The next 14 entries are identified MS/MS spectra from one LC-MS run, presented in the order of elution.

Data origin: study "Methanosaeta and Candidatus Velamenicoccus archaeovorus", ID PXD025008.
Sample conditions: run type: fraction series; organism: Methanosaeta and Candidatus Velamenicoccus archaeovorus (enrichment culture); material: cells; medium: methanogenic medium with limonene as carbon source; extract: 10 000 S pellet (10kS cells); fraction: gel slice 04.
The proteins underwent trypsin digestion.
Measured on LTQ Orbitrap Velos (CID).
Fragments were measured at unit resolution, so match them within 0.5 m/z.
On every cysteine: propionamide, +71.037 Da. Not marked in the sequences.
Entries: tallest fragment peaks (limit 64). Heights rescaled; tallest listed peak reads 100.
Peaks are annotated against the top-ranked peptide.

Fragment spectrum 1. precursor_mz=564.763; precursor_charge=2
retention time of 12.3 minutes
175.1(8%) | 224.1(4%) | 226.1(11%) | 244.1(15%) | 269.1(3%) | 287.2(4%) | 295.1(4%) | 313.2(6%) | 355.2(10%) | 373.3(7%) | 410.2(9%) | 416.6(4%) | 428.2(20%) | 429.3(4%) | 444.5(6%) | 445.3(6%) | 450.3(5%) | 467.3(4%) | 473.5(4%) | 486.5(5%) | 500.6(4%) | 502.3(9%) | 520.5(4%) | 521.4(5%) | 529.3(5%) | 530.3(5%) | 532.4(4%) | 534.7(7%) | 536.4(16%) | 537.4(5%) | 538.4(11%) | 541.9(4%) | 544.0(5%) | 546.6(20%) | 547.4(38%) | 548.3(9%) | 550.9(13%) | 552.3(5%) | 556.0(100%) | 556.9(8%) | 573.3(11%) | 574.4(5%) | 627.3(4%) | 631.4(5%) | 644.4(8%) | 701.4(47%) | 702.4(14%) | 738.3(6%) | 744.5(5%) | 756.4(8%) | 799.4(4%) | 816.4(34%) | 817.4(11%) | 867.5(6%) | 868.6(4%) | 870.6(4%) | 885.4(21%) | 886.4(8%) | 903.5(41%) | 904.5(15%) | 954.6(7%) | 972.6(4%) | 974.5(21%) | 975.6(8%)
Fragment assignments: b3+ = 226.1, y2+ = 244.1, b4-H2O+ = 295.1, b4+ = 313.2, y3-H2O+ = 355.2, y3+ = 373.3, b5-H2O+ = 410.2, b5+ = 428.2, b5+ isotope = 429.3, y4+ = 502.3, y11++ = 536.4, b7-H2O+ = 538.4, precursor-H2O++ = 556.0, y5+ = 573.3, y5+ isotope = 574.4, y6+ = 644.4, y7+ = 701.4, y7+ isotope = 702.4, b9-H2O+ = 738.3, b9+ = 756.4, y8-NH3+ = 799.4, y8+ = 816.4, y8+ isotope = 817.4, b10-H2O+ = 867.5, b10-H2O+ isotope = 868.6, b10+ = 885.4, y9+ = 903.5, y9+ isotope = 904.5, y10+ = 974.5, y10+ isotope = 975.6
Candidate sequences: {"GPASDGAAEEPK": "99%"}

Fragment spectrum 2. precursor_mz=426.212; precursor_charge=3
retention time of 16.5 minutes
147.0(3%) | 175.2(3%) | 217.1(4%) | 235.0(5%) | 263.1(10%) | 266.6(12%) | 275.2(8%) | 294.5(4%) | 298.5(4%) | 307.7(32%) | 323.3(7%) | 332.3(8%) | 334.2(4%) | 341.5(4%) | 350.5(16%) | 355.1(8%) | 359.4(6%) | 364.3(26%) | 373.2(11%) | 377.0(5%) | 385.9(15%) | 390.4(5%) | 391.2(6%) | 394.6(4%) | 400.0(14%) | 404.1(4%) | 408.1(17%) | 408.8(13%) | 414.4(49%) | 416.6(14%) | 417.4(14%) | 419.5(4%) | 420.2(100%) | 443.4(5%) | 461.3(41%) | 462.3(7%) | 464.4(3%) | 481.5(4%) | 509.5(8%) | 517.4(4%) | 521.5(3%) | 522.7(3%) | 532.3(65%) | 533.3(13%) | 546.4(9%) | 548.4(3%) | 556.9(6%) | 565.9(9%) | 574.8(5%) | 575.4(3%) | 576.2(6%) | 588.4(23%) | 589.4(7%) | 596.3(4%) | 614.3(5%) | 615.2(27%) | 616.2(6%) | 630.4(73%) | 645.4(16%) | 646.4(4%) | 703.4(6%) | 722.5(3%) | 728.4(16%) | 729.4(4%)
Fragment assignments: y1+ = 147.0, y5++ = 266.6, b5-H2O++ = 307.7, y6++ = 323.3, y3+ = 332.3, b6-H2O++ = 364.3, b6++ = 373.2, b7-H2O++ = 400.0, b7++ = 408.8, precursor-H2O+++ = 420.2, y4+ = 461.3, y4+ isotope = 462.3, y9++ = 509.5, b4+ = 517.4, y5+ = 532.3, y5+ isotope = 533.3, b10++ or y10-H2O++ = 565.9, y10++ = 574.8, y6+ = 645.4, y6+ isotope = 646.4
Candidate sequences: {"QMKEDLAENAK": "99%"}

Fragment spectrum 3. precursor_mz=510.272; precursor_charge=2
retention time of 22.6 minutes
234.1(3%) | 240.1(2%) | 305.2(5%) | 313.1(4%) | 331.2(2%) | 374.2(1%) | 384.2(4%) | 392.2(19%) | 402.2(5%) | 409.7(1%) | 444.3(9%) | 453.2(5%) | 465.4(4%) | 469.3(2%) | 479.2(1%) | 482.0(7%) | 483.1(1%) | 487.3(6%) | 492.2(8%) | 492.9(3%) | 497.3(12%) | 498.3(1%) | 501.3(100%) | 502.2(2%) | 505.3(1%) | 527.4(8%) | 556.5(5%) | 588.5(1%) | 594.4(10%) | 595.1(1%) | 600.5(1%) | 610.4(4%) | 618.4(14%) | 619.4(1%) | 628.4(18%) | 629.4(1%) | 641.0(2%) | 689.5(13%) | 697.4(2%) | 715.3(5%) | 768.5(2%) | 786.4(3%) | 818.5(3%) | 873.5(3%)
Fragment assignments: y2+ = 234.1, y3+ = 305.2, b4-H2O+ = 313.1, b4+ = 331.2, b5-H2O+ = 384.2, y4+ = 392.2, b5+ = 402.2, y9-H2O++ = 444.3, y9++ = 453.2, b6-H2O+ = 497.3, b6-H2O+ isotope = 498.3, precursor-H2O++ = 501.3, b7-H2O+ = 610.4, y6+ = 618.4, y6+ isotope = 619.4, b7+ = 628.4, b7+ isotope = 629.4, y7+ = 689.5, b8-H2O+ = 697.4, b8+ = 715.3, b9-H2O+ = 768.5, b9+ = 786.4, y8+ = 818.5, b10+ = 873.5
Candidate sequences: {"GGSEAILSASK": "99%"}

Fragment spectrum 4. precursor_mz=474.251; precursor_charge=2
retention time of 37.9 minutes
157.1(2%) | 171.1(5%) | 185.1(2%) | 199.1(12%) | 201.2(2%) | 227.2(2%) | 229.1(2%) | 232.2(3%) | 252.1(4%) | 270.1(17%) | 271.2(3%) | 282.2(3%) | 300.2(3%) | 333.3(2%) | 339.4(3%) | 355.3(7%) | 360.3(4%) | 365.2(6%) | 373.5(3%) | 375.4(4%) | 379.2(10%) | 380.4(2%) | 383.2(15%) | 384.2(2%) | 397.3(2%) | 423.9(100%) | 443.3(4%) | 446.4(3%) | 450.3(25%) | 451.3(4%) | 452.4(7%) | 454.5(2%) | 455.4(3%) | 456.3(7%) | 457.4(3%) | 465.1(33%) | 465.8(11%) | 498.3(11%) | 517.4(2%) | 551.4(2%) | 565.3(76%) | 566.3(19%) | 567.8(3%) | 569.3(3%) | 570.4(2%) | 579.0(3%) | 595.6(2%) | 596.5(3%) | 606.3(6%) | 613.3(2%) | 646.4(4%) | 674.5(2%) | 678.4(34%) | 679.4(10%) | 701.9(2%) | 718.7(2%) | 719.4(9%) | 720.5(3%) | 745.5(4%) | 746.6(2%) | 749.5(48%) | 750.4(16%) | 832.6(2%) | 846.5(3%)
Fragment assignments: y1-H2O+ = 157.1, a2+ = 171.1, b2+ = 199.1, y2+ = 232.2, b3-H2O+ = 252.1, b3+ = 270.1, a4+ = 355.3, b4-H2O+ = 365.2, y3+ = 379.2, b4+ = 383.2, b4+ isotope = 384.2, y8++ = 423.9, y4+ = 450.3, y4+ isotope = 451.3, precursor-H2O++ = 465.1, b5+ = 498.3, b6-H2O+ = 551.4, y5+ = 565.3, y5+ isotope = 566.3, b6+ = 569.3, y6+ = 678.4, y6+ isotope = 679.4, y7+ = 749.5, y7+ isotope = 750.4, y8+ = 846.5
Candidate sequences: {"TPALDAFGR": "99%"}

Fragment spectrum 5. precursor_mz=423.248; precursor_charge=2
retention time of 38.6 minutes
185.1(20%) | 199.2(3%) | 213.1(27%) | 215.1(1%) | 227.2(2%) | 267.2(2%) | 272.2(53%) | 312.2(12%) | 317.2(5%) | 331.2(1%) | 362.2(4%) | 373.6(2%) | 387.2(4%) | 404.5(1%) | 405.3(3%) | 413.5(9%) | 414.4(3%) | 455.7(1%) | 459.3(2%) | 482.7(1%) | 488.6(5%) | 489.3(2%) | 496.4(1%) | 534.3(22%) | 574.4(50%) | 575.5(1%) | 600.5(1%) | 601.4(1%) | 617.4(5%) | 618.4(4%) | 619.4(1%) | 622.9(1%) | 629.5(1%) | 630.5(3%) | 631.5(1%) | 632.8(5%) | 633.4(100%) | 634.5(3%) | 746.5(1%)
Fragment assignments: a2+ = 185.1, b2+ = 213.1, y2+ = 272.2, b3+ = 312.2, y5++ = 317.2, y3+ = 387.2, b4+ = 459.3, y4+ = 534.3, b5+ = 574.4, b5+ isotope = 575.5, y5+ = 633.4, y5+ isotope = 634.5
Candidate sequences: {"LVVFDPR": "98%"}

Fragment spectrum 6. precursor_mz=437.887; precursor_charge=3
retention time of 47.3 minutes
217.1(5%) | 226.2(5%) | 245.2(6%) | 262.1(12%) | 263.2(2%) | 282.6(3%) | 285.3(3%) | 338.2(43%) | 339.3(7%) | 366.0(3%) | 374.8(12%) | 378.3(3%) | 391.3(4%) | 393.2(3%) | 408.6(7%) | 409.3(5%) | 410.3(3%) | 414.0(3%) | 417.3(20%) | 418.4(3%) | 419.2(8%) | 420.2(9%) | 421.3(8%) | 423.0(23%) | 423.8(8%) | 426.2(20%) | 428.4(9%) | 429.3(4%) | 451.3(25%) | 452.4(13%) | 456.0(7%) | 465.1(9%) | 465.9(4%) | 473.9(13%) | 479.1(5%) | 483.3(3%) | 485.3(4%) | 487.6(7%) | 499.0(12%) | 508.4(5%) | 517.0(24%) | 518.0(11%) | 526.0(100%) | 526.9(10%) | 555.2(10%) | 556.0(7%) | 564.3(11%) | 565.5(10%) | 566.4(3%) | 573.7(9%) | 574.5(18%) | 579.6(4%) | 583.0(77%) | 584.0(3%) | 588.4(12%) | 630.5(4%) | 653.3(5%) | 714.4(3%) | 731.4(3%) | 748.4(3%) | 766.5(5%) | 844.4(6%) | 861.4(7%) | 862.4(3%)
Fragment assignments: b2+ = 262.1, y2+ = 338.2, b6++ or y6-H2O++ = 374.8, b3+ = 409.3, y3+ = 451.3, y8-H2O++ = 517.0, y8++ = 526.0, y4+ = 564.3, y9++ = 583.0, y6+ = 766.5, b7+ = 861.4, b7+ isotope = 862.4
Candidate sequences: {"FNFHSDLIYR": "99%"}

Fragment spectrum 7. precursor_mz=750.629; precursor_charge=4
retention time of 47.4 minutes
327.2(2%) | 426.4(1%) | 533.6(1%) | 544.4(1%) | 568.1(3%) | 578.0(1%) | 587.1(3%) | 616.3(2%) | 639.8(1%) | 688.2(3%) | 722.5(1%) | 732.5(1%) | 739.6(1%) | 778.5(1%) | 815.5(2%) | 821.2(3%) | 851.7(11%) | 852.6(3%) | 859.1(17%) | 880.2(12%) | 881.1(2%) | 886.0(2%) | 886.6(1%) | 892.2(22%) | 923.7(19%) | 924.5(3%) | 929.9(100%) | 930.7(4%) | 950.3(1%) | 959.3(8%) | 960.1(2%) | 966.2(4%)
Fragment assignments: b3+ = 327.2, y15+++ = 568.1, y16+++ = 587.1, y24+++ = 821.2, y15++ = 851.7, y25+++ = 859.1, y16++ = 880.2, y26+++ = 892.2, y17++ = 923.7, y27+++ = 929.9, y18++ = 959.3
Candidate sequences: {"NVLVLEAGSSLASGPDDGNTQGEELDKKR": "90%"}

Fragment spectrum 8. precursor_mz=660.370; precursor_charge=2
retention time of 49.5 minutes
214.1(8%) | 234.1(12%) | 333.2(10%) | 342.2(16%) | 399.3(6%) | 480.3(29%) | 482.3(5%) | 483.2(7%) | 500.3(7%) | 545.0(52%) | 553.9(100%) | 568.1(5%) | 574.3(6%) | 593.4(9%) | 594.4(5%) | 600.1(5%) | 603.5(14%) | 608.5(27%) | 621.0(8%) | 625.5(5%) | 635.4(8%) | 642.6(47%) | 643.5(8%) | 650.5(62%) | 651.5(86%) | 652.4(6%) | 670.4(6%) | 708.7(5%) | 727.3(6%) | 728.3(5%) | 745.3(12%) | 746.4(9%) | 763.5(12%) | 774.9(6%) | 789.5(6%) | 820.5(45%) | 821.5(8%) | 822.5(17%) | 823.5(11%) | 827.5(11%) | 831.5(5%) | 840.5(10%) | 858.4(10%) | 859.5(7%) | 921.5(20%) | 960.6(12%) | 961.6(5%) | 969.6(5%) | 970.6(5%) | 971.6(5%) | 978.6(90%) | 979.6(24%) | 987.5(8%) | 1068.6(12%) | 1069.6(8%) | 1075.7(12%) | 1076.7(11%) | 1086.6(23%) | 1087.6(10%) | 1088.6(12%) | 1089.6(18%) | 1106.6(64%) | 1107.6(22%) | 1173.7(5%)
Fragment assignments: b2+ = 214.1, y2+ = 234.1, y3+ = 333.2, b3+ = 342.2, b4+ = 399.3, y4+ = 480.3, b5-H2O+ = 482.3, b5-NH3+ = 483.2, b5+ = 500.3, y11-H2O++ = 545.0, y11++ = 553.9, y5+ = 593.4, y12++ = 603.5, y6+ = 650.5, precursor-H2O++ = 651.5, b7+ = 670.4, b8+ = 727.3, y7+ = 763.5, y8+ = 820.5, y8+ isotope = 821.5, b9-H2O+ = 822.5, b9-H2O+ isotope = 823.5, b9+ = 840.5, y9+ = 921.5, y10-H2O+ = 960.6, b10-H2O+ = 969.6, y10+ = 978.6, y10+ isotope = 979.6, b10+ = 987.5, b11-H2O+ = 1068.6, b11+ = 1086.6, b11+ isotope = 1087.6, y11-H2O+ = 1088.6, y11-NH3+ = 1089.6, y11+ = 1106.6, y11+ isotope = 1107.6, b12+ = 1173.7
Candidate sequences: {"NVQGTGLGLFVSK": "99%"}

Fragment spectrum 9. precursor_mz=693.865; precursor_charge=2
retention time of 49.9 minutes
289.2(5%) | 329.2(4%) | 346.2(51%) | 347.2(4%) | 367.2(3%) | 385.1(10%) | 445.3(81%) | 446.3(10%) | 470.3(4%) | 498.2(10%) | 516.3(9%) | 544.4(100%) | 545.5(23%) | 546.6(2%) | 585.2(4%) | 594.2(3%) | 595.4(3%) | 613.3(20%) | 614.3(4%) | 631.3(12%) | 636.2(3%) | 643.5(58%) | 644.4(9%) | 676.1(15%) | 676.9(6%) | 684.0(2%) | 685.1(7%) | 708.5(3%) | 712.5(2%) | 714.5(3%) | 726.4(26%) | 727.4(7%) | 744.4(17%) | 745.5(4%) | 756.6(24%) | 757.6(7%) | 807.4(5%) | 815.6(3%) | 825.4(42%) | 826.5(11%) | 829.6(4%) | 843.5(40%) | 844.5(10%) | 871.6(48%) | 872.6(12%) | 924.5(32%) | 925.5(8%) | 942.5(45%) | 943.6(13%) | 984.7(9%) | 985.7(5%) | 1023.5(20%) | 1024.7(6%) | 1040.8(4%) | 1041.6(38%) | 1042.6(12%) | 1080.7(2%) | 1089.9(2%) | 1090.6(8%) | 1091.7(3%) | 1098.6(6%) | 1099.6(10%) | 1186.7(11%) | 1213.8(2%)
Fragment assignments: y2+ = 289.2, y3-NH3+ = 329.2, y3+ = 346.2, b4-H2O+ = 385.1, y4+ = 445.3, y4+ isotope = 446.3, b5-H2O+ = 498.2, b5+ = 516.3, y5+ = 544.4, y5+ isotope = 545.5, b6-H2O+ = 613.3, b6+ = 631.3, y6+ = 643.5, y6+ isotope = 644.4, b7-H2O+ = 726.4, b7+ = 744.4, b7+ isotope = 745.5, y7+ = 756.6, y7+ isotope = 757.6, b8-H2O+ = 825.4, b8-H2O+ isotope = 826.5, b8+ = 843.5, b8+ isotope = 844.5, y8+ = 871.6, y8+ isotope = 872.6, b9-H2O+ = 924.5, b9+ = 942.5, b9+ isotope = 943.6, y9+ = 984.7, y9+ isotope = 985.7, b10-H2O+ = 1023.5, b10-H2O+ isotope = 1024.7, b10+ = 1041.6, b10+ isotope = 1042.6, b11-H2O+ = 1080.7, b11+ = 1098.6, y10+ = 1099.6, y11+ = 1186.7
Candidate sequences: {"EASDLDLVVVGNR": "99%"}

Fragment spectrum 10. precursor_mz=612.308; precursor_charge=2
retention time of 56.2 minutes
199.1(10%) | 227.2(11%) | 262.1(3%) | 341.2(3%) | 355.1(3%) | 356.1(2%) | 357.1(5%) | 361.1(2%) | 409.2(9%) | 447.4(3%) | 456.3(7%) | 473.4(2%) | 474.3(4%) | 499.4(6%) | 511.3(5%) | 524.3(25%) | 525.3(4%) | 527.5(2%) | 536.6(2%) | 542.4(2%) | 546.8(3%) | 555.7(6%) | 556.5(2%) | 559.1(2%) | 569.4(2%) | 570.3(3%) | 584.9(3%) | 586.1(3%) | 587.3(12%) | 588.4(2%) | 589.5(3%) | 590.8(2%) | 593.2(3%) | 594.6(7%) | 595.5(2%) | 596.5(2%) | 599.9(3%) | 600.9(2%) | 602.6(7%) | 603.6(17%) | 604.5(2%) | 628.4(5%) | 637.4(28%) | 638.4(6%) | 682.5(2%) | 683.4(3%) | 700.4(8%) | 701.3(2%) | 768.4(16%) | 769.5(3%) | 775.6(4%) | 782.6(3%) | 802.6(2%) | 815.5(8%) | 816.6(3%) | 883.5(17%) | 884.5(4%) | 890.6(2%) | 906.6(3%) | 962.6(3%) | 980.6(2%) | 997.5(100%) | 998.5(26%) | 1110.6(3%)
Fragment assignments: a2+ = 199.1, b2+ = 227.2, y2+ = 262.1, b3+ = 341.2, y3+ = 409.2, b4+ = 456.3, y8++ = 499.4, y4+ = 524.3, y4+ isotope = 525.3, b5-H2O+ = 569.4, b5-NH3+ = 570.3, b5+ = 587.3, b5+ isotope = 588.4, precursor-H2O++ = 603.6, y5+ = 637.4, y5+ isotope = 638.4, b6-H2O+ = 682.5, b6-NH3+ = 683.4, b6+ = 700.4, b6+ isotope = 701.3, y6+ = 768.4, y6+ isotope = 769.5, b7+ = 815.5, b7+ isotope = 816.6, y7+ = 883.5, y7+ isotope = 884.5, b8+ = 962.6, y8-NH3+ = 980.6, y8+ = 997.5, y8+ isotope = 998.5, y9+ = 1110.6
Candidate sequences: {"IINDMLDFSR": "99%"}

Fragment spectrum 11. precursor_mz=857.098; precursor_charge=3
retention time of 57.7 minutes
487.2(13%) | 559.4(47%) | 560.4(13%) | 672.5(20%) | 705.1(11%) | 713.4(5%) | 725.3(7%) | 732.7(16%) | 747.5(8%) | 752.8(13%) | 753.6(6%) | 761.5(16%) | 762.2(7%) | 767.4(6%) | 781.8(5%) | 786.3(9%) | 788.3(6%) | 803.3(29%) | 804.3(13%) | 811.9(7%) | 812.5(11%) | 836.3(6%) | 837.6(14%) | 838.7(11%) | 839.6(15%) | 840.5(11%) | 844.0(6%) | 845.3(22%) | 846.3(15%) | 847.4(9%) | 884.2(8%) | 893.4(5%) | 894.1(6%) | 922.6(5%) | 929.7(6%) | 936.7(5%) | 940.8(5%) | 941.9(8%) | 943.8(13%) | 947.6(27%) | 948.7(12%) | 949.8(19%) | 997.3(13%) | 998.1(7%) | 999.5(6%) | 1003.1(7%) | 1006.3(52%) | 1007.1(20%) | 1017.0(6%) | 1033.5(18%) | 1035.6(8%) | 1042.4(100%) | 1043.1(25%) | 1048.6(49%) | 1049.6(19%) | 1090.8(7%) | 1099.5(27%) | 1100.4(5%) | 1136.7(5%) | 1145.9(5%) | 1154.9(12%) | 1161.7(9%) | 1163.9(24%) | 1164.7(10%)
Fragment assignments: b4+ = 487.2, y5+ = 559.4, y5+ isotope = 560.4, y6+ = 672.5, b13++ = 705.1, b6+ = 713.4, b14++ = 761.5, b15++ = 811.9, b17++ = 884.2, y9+ = 947.6, y9+ isotope = 948.7, b18++ = 949.8, b9+ = 999.5, b19++ = 1006.3, y20++ = 1042.4, y10+ = 1048.6, y10+ isotope = 1049.6, y21++ = 1099.5, b22++ or y22-H2O++ = 1154.9, y11+ = 1161.7, y22++ = 1163.9
Candidate sequences: {"NEENPEASKPAQLLTSGMIPLSDK": "99%"}

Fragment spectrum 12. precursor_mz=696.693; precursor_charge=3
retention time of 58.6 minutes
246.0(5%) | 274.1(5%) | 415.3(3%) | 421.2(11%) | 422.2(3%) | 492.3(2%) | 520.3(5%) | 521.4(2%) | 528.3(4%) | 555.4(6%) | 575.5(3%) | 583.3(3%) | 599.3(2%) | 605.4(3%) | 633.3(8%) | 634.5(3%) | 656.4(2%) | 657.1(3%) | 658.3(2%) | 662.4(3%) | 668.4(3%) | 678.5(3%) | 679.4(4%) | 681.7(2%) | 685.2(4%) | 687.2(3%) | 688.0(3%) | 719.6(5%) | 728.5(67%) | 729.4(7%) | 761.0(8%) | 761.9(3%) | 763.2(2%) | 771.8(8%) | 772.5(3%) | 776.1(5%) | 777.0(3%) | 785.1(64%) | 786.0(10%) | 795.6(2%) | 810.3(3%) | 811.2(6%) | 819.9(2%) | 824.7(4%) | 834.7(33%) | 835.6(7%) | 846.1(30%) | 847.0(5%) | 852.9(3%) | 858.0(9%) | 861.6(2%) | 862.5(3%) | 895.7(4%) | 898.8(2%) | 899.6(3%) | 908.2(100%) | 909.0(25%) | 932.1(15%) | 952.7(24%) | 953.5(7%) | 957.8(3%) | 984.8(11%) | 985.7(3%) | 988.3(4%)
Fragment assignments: b2+ = 274.1, b3+ = 421.2, b3+ isotope = 422.2, b4+ = 520.3, b4+ isotope = 521.4, y5+ = 555.4, y10++ = 599.3, b5+ = 633.3, y11++ = 656.4, y13++ = 728.5, y14++ = 785.1, y15++ = 834.7, y16++ = 908.2
Candidate sequences: {"CVFVIGSNTFEQHPLIGR": "90%"}

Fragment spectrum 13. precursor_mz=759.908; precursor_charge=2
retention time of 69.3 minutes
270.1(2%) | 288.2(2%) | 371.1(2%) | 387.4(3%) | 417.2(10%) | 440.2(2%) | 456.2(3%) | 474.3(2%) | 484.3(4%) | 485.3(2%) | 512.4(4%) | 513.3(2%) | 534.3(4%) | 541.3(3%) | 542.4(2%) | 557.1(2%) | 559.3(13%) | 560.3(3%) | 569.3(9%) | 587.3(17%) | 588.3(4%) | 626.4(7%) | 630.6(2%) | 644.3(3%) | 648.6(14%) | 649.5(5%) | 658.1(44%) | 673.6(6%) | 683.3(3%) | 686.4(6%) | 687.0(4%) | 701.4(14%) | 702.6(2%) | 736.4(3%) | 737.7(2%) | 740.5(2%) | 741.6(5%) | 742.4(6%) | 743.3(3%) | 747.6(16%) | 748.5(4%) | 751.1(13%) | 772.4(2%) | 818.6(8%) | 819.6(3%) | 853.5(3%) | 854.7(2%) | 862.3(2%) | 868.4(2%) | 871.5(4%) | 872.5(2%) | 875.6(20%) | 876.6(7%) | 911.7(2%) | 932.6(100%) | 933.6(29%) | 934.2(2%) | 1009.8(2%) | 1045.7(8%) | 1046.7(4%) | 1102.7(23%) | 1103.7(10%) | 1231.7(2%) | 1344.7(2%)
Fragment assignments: y2+ = 288.2, y3+ = 387.4, b4+ = 417.2, b5-H2O+ = 456.2, b5+ = 474.3, y4+ = 534.3, a6+ = 559.3, b6-H2O+ = 569.3, b6+ = 587.3, b6+ isotope = 588.3, b7-H2O+ = 626.4, b7+ = 644.3, y5+ = 648.6, y5+ isotope = 649.5, y13++ = 658.1, b8-H2O+ = 683.3, y14++ = 686.4, b8+ = 701.4, y6+ = 747.6, y6+ isotope = 748.5, precursor-H2O++ = 751.1, b9+ = 772.4, y7+ = 818.6, y7+ isotope = 819.6, b10-H2O+ = 853.5, b10-H2O+ isotope = 854.7, b10+ = 871.5, b10+ isotope = 872.5, y8+ = 875.6, y8+ isotope = 876.6, y9+ = 932.6, y9+ isotope = 933.6, y10+ = 1045.7, y10+ isotope = 1046.7, y11+ = 1102.7, y11+ isotope = 1103.7, b13+ = 1231.7, b14+ = 1344.7
Candidate sequences: {"FGPDGIGGAVNFVLR": "99%"}

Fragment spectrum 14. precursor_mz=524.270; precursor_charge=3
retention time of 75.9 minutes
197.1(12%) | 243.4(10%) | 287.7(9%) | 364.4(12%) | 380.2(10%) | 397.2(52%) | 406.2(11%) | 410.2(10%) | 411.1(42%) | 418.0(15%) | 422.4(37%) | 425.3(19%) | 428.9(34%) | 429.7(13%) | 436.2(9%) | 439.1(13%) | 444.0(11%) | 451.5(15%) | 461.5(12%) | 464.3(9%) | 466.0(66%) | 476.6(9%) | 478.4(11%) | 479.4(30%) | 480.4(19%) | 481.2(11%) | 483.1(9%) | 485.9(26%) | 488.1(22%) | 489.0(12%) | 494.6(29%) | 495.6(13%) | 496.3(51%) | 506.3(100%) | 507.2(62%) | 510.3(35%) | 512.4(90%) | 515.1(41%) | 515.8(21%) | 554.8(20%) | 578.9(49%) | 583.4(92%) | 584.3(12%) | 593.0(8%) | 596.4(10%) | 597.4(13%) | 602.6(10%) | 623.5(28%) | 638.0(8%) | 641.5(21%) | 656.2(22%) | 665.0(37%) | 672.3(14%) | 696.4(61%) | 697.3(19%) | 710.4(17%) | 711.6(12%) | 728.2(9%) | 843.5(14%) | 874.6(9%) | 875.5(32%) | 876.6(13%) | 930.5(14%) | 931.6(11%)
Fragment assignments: y3-NH3+ = 380.2, y3+ = 397.2, y7++ = 422.4, y8++ = 466.0, y10++ = 578.9, y5+ = 583.4, y5+ isotope = 584.3, y12++ = 665.0, y6+ = 696.4, y6+ isotope = 697.3, b7-H2O+ = 710.4, y7+ = 843.5, b8+ = 875.5, b8+ isotope = 876.6, y8+ = 930.5
Candidate sequences: {"ELGDLLSFLDASYK": "99%"}